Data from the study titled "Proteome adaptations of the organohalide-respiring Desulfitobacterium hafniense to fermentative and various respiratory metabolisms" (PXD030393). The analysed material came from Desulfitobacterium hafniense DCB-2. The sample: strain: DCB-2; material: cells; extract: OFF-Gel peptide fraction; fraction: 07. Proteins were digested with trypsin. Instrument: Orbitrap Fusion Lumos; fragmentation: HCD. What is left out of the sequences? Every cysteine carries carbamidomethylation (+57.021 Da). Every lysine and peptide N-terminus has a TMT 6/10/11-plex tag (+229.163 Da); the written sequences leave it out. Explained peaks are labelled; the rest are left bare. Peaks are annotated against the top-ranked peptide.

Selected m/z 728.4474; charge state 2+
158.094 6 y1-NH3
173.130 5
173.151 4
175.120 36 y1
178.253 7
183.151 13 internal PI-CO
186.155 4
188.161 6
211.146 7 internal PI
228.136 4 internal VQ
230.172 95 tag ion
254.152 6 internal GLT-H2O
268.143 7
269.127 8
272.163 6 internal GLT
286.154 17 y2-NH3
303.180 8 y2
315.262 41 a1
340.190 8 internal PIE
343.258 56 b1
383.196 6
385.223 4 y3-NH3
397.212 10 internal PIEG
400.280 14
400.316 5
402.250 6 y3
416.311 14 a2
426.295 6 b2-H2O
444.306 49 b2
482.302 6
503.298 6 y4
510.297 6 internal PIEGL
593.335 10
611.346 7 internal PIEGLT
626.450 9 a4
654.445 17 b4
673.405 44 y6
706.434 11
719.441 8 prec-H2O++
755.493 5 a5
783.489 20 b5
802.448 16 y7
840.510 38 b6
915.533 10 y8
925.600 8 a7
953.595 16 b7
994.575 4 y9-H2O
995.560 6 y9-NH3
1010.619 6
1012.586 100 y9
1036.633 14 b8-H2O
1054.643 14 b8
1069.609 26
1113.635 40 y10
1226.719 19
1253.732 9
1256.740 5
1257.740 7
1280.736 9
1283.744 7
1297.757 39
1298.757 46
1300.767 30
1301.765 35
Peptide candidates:
1. LTPIEGLTVQR 0.99
Calculated monoisotopic mass: 1454.8660 Da | Precursor error: +9.8 ppm | Explained intensity: 70% | Bonds covered: 10 of 10 | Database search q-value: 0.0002 | Stretches of unproven order: none